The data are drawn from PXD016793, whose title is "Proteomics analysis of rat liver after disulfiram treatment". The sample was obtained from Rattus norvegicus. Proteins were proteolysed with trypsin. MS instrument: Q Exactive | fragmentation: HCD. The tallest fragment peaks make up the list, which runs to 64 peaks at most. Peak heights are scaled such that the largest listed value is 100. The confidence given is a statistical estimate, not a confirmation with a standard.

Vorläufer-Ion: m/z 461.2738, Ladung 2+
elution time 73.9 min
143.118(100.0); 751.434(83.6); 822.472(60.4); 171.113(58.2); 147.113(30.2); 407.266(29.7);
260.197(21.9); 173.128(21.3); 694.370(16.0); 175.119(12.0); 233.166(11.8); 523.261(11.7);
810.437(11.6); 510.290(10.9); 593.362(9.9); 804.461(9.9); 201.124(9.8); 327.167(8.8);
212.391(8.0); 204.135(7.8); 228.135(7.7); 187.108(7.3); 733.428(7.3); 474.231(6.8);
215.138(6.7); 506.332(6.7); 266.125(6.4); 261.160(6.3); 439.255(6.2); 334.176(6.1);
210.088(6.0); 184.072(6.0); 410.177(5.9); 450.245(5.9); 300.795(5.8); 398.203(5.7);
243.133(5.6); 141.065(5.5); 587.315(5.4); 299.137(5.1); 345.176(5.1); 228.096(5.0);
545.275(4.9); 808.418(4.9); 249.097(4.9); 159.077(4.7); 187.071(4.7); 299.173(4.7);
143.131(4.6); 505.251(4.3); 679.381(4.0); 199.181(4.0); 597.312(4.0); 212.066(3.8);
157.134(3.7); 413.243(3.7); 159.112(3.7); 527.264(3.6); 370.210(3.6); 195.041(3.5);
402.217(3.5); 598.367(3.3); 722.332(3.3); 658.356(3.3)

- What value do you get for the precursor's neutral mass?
  The m/z less the proton mass (1.00728), all multiplied by 2, is 920.533 Da.

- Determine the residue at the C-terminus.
  Lysine, written K.

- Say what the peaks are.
  143.12 a2 | 751.43 y7 | 822.47 y8 | 171.11 b2 | 147.11 y1 | 407.27 y3 | 260.20 y2 | 233.17 int. FL-CO | 593.36 y5 | 804.46 y8-H2O | 228.14 b3 | 187.11 int. SV | 733.43 y7-H2O | 506.33 y4 | 261.16 int. FL | 334.18 int. SVF | 398.20 b5-H2O | 141.07 int. GT-H2O | 345.18 int. GTSV | 159.08 int. GT | 159.11 int. SV-CO

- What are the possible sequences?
  VAGTSVFLK (0.99)

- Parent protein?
  L-serine dehydratase/L-threonine deaminase (Sds, P09367), residues 22 to 30.

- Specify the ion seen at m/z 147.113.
  Identity of m/z 147.113: y1 - the last residue (K), charge 1+.

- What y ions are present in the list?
  y1, y2, y3, y4, y5, y7 and y8.

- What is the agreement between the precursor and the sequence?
  Theory gives m/z 461.2738; the error is then -0.1 ppm.